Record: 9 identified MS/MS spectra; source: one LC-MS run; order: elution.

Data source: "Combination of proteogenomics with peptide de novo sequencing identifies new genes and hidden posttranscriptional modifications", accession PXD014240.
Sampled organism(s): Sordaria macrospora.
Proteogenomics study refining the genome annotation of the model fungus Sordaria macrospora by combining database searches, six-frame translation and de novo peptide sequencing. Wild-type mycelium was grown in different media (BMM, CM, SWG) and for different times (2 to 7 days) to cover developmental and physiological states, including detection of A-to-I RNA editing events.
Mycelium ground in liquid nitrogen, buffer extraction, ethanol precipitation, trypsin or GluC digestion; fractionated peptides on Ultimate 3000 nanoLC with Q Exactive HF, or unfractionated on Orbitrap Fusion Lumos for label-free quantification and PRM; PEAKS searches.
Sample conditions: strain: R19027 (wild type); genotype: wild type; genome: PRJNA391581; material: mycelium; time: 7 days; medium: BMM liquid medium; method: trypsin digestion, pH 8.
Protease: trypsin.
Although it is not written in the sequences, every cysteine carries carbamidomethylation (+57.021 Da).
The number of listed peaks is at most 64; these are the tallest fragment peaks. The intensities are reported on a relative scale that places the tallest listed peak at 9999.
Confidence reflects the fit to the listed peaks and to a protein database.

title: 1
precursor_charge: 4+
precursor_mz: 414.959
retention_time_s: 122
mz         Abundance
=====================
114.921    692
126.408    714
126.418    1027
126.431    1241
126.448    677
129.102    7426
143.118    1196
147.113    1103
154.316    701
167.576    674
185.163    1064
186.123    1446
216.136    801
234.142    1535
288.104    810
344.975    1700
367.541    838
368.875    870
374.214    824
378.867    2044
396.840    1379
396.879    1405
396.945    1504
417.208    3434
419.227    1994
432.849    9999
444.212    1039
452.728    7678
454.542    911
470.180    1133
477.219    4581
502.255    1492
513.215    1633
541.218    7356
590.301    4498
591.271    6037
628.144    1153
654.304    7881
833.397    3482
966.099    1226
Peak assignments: 147.113 -> y1 +K | 234.142 -> y2 +S | 419.227 -> y4 +AN | 591.271 -> y6 +GD | 833.397 -> y9 +GGK | 417.208 -> y9^2 | 452.728 -> y10^2 +A | 502.255 -> y11^2 +V | 470.180 -> b5 | 541.218 -> b6 +A | 654.304 -> b7 +I | 129.102 -> y1-H2O | 216.136 -> y2-H2O | 444.212 -> y10-NH3^2 | 477.219 -> b6-CH4SO | 590.301 -> b7-CH4SO | 186.123 -> GK internal
ID: M[Oxidation]GHAGAIVAGGKGDANSK [very high]
Explained intensity: 65%; Backbone bonds with an ion: 9 of 17

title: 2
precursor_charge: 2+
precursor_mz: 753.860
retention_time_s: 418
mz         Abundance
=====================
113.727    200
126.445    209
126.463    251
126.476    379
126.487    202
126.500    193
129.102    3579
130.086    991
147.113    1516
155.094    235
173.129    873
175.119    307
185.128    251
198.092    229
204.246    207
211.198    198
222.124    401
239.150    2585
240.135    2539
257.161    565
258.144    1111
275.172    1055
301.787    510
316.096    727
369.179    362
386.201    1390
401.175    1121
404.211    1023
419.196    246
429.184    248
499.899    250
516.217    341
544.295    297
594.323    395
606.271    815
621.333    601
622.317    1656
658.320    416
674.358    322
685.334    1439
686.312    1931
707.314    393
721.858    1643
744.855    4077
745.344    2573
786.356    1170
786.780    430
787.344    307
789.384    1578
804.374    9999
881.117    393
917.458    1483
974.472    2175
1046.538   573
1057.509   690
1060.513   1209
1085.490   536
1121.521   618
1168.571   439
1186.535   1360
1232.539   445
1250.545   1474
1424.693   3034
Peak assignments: 147.113 -> y1 +K | 275.172 -> y2 +Q | 404.211 -> y3 +E | 606.271 -> y5 +SD | 707.314 -> y6 +T | 804.374 -> y7 +P | 917.458 -> y8 +L | 974.472 -> y9 +G | 1121.521 -> y10 +M[Oxidation] | 1250.545 -> y11 +E | 257.161 -> b2 +QK | 386.201 -> b3 +E | 1232.539 -> b11 | 129.102 -> y1-H2O | 130.086 -> y1-NH3 | 258.144 -> y2-NH3 | 786.356 -> y7-H2O | 787.344 -> y7-NH3 | 1057.509 -> y10-CH4SO | 239.150 -> b2-H2O | 240.135 -> b2-NH3 | 369.179 -> b3-NH3 | 516.217 -> b4-NH3 | 685.334 -> b6-H2O | 686.312 -> b6-NH3 | 1085.490 -> b10-H2O | 721.858 -> prec-CH4SO^2 | 744.855 -> prec-H2O^2 | 745.344 -> prec-NH3^2
ID: QKEM[Oxidation]GLPTSDEQK [very high]
Explained intensity: 71%; Backbone bonds with an ion: 10 of 12

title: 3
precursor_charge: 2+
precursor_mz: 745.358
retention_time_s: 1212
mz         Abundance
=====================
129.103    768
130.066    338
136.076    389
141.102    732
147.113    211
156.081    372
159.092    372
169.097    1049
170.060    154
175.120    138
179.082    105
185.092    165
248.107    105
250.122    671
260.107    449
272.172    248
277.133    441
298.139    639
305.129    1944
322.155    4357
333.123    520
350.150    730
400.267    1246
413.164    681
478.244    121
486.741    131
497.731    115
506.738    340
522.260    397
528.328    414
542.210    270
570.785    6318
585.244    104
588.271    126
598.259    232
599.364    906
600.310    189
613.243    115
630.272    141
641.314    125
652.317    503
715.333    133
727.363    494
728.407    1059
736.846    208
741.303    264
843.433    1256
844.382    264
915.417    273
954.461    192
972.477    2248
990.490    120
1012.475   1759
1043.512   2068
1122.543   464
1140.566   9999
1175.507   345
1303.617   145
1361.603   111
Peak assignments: 147.113 -> y1 +K | 400.267 -> y3 +PR | 528.328 -> y4 +Q | 599.364 -> y5 +A | 728.407 -> y6 +E | 843.433 -> y7 +D | 972.477 -> y8 +E | 486.741 -> y8^2 | 1043.512 -> y9 +A | 522.260 -> y9^2 | 1140.566 -> y10 +P | 570.785 -> y10^2 | 1303.617 -> y11 +Y | 652.317 -> y11^2 | 350.150 -> b2 +WY | 129.103 -> y1-H2O | 954.461 -> y8-H2O | 322.155 -> a2 | 736.846 -> prec-NH3^2 | 141.102 -> PA-CO internal | 169.097 -> PA internal | 298.139 -> PAE internal | 413.164 -> PAED internal | 542.210 -> PAEDE internal | 613.243 -> PAEDEA internal | 136.076 -> Y immonium | 159.092 -> W immonium
ID: WYPAEDEAQPRK [very high]
Explained intensity: 77%; Backbone bonds with an ion: 10 of 11

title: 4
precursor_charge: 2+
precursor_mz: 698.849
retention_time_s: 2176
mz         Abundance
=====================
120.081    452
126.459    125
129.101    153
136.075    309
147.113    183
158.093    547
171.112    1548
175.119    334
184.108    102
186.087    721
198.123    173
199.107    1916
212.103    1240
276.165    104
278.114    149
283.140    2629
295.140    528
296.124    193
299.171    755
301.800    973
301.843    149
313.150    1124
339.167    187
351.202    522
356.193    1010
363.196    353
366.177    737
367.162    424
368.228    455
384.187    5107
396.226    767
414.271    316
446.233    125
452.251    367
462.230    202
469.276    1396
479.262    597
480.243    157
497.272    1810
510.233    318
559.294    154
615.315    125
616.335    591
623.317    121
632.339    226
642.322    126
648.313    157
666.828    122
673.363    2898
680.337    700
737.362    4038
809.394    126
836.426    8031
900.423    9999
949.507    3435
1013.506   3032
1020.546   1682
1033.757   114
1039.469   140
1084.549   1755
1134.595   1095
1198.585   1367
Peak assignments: 175.119 -> y1 +R | 276.165 -> y2 +T | 363.196 -> y3 +S | 510.233 -> y4 +M[Oxidation] | 623.317 -> y5 +L | 680.337 -> y6 +G | 737.362 -> y7 +G | 900.423 -> y8 +Y | 1013.506 -> y9 +I | 1084.549 -> y10 +A | 1198.585 -> y11 +N | 199.107 -> b2 +TP | 313.150 -> b3 +N | 384.187 -> b4 +A | 497.272 -> b5 +I | 158.093 -> y1-NH3 | 446.233 -> y4-CH4SO | 673.363 -> y7-CH4SO | 836.426 -> y8-CH4SO | 949.507 -> y9-CH4SO | 1020.546 -> y10-CH4SO | 1134.595 -> y11-CH4SO | 295.140 -> b3-H2O | 296.124 -> b3-NH3 | 366.177 -> b4-H2O | 367.162 -> b4-NH3 | 479.262 -> b5-H2O | 480.243 -> b5-NH3 | 642.322 -> b6-H2O | 171.112 -> a2 | 356.193 -> a4 | 469.276 -> a5 | 184.108 -> PN-CO internal | 186.087 -> NA internal | 212.103 -> PN internal | 278.114 -> YGG internal | 283.140 -> PNA internal | 299.171 -> NAI internal | 396.226 -> PNAI internal | 462.230 -> NAIY internal | 136.075 -> Y immonium
ID: TPNAIYGGLM[Oxidation]STR [very high]
Explained intensity: 92%; Backbone bonds with an ion: 11 of 12

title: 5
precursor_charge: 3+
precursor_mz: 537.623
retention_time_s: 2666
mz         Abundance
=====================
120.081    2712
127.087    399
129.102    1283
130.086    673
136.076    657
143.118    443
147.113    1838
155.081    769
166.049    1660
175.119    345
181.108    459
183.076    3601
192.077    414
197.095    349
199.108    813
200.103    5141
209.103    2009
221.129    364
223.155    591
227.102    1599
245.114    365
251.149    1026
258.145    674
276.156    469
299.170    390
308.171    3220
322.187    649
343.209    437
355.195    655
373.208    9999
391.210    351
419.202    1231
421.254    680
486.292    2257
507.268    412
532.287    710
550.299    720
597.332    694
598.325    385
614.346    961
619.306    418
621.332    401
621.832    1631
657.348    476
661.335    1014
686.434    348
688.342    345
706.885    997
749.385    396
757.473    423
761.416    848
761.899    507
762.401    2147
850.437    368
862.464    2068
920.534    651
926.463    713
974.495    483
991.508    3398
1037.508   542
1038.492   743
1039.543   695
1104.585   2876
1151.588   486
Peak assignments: 147.113 -> y1 +K | 276.156 -> y2 +E | 373.208 -> y3 +P | 486.292 -> y4 +L | 614.346 -> y5 +Q | 761.416 -> y6 +F | 862.464 -> y7 +T | 991.508 -> y8 +E | 1104.585 -> y9 +L | 621.332 -> y10^2 +H | 200.103 -> b2 +AQ | 299.170 -> b3 +V | 507.268 -> b5 +AH | 749.385 -> b7 +LE | 850.437 -> b8 +T | 129.102 -> y1-H2O | 130.086 -> y1-NH3 | 258.145 -> y2-H2O | 355.195 -> y3-H2O | 597.332 -> y5-NH3 | 974.495 -> y8-NH3 | 761.899 -> y13-NH3^2 | 183.076 -> b2-NH3 | 181.108 -> AH-CO internal | 199.108 -> PE-CO internal | 209.103 -> AH internal | 223.155 -> HL-CO internal | 227.102 -> PE internal | 251.149 -> HL internal | 308.171 -> VAH internal | 322.187 -> AHL internal | 421.254 -> VAHL internal | 120.081 -> F immonium
ID: AQVAHLETFQLPEK [very high]
Explained intensity: 72%; Backbone bonds with an ion: 12 of 13

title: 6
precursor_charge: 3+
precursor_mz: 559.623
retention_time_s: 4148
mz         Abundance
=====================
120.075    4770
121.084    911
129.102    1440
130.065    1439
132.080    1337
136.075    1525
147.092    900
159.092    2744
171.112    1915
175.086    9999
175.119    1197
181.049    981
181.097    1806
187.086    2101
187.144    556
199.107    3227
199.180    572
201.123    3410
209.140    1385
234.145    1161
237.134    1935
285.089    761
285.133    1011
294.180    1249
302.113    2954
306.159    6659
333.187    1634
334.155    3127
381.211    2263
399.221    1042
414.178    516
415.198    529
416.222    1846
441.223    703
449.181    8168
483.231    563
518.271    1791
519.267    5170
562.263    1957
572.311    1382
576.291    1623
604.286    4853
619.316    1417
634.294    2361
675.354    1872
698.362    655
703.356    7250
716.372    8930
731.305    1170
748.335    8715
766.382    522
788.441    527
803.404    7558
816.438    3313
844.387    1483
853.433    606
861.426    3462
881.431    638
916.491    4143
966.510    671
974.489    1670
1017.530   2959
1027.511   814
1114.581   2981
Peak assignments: 175.119 -> y1 +R | 333.187 -> y3 +SA | 519.267 -> y4 +W | 634.294 -> y5 +D | 748.335 -> y6 +N | 861.426 -> y7 +L | 237.134 -> b2 +HV | 441.223 -> b4 +FG | 604.286 -> b5 +Y | 703.356 -> b6 +V | 816.438 -> b7 +L | 731.305 -> y6-NH3 | 844.387 -> y7-NH3 | 209.140 -> a2 | 576.291 -> a5 | 788.441 -> a7 | 136.075 -> Y immonium | 159.092 -> W immonium
ID: HVFGYVLLNDWSAR [very high]
Explained intensity: 32%; Backbone bonds with an ion: 10 of 13

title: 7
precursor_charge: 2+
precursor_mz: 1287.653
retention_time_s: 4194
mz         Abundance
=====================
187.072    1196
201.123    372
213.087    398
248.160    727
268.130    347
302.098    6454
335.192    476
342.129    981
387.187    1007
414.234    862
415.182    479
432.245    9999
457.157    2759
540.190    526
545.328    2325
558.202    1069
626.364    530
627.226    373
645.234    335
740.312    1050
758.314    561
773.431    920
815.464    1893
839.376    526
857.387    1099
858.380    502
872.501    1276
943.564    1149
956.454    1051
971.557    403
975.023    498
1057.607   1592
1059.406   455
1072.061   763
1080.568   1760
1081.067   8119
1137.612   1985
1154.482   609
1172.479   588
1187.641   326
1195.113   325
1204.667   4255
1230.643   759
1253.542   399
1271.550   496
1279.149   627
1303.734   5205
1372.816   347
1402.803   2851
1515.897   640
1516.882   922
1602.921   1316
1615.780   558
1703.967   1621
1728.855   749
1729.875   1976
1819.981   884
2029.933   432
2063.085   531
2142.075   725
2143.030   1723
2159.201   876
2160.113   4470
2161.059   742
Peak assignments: 248.160 -> y2 +TK | 335.192 -> y3 +S | 432.245 -> y4 +P | 545.328 -> y5 +L | 815.464 -> y8 +GNV | 943.564 -> y9 +K | 1057.607 -> y10 +N | 1204.667 -> y11 +F | 1303.734 -> y12 +V | 1402.803 -> y13 +V | 1515.897 -> y14 +L | 1602.921 -> y15 +S | 1703.967 -> y16 +T | 2063.085 -> y19 +DED | 2160.113 -> y20 +P | 1080.568 -> y20^2 | 187.072 -> b2 +DA | 302.098 -> b3 +D | 415.182 -> b4 +I | 1059.406 -> b10 | 1271.550 -> b12 +LV | 2143.030 -> b20 | 414.234 -> y4-H2O | 1187.641 -> y11-NH3 | 1072.061 -> y20-NH3^2 | 1154.482 -> b11-H2O | 1253.542 -> b12-H2O | 387.187 -> a4 | 1279.149 -> prec-NH3^2 | 201.123 -> SL internal | 213.087 -> PD internal | 342.129 -> PDE internal | 457.157 -> PDED internal | 558.202 -> PDEDT internal | 645.234 -> PDEDTS internal
ID: DADIPDEDTSLVVFNKGNVLPSTK [very high]
Explained intensity: 68%; Backbone bonds with an ion: 17 of 23

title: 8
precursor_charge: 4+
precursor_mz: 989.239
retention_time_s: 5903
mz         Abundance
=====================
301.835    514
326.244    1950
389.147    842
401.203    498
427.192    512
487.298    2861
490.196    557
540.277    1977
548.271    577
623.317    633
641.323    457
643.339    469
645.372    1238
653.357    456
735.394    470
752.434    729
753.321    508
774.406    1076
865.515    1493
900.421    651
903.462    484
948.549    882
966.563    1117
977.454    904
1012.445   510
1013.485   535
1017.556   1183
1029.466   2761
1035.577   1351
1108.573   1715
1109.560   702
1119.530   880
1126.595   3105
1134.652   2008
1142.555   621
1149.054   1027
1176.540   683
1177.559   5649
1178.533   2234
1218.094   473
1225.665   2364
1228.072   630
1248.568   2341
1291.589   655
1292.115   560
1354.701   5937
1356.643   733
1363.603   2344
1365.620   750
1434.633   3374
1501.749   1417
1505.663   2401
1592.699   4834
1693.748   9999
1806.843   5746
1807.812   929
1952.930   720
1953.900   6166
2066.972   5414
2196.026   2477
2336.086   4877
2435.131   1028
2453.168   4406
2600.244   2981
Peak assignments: 487.298 -> y4 | 645.372 -> y6 +GT | 774.406 -> y7 +E | 903.462 -> y8 +E | 1119.530 -> y10 +ES | 1248.568 -> y11 +E | 1363.603 -> y12 +D | 1434.633 -> y13 +A | 1505.663 -> y14 +A | 1592.699 -> y15 +S | 1693.748 -> y16 +T | 1806.843 -> y17 +I | 1953.900 -> y18 +F | 977.454 -> y18^2 | 2066.972 -> y19 +L | 2196.026 -> y20 +E | 1149.054 -> y21^2 +T | 1177.559 -> y22^2 +G | 2453.168 -> y23 +V | 2600.244 -> y24 +F | 326.244 -> b3 +VIL | 752.434 -> b7 | 865.515 -> b8 +I | 966.563 -> b9 +T | 1126.595 -> b10 +C | 1225.665 -> b11 +V | 1354.701 -> b12 +E | 1501.749 -> b13 +F | 2336.086 -> y22-H2O | 2435.131 -> y23-H2O | 1218.094 -> y23-H2O^2 | 1292.115 -> y24-NH3^2 | 1356.643 -> y25-NH3^2 | 735.394 -> b7-NH3 | 948.549 -> b9-H2O | 1108.573 -> b10-H2O | 1109.560 -> b10-NH3 | 389.147 -> CVE internal | 401.203 -> GTEL internal | 427.192 -> PTNN internal | 490.196 -> TCVE internal | 540.277 -> PTNNI internal | 641.323 -> PTNNIT internal
ID: VILPTNNITCVEFVGTELFITSAADEESEEGTPSRK [very high]
Explained intensity: 84%; Backbone bonds with an ion: 25 of 35

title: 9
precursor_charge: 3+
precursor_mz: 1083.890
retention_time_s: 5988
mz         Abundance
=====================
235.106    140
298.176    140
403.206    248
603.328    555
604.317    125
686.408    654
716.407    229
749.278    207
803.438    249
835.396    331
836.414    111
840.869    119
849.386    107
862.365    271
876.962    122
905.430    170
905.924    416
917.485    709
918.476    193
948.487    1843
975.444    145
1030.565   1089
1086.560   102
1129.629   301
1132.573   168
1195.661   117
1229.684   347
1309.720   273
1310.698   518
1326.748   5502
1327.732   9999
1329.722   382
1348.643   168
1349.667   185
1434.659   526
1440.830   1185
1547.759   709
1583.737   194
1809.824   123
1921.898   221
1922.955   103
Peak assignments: 403.206 -> y3 +NNR | 603.328 -> y5 +SL | 716.407 -> y6 +I | 803.438 -> y7 +S | 917.485 -> y8 +N | 1030.565 -> y9 +L | 1129.629 -> y10 +V | 1327.732 -> y12 +PT | 1440.830 -> y13 +I | 835.396 -> b8 | 948.487 -> b9 +L | 1132.573 -> b11 +PS | 1348.643 -> b13 +SE | 1809.824 -> b17 | 905.430 -> b17^2 | 1922.955 -> b18 +I | 1309.720 -> y12-H2O | 1310.698 -> y12-NH3 | 235.106 -> a2 | 298.176 -> LPS internal
ID: DFPPAHGILPSSESM[Oxidation]NIIPTVLNSISLNNR [high]
Explained intensity: 63%; Backbone bonds with an ion: 13 of 29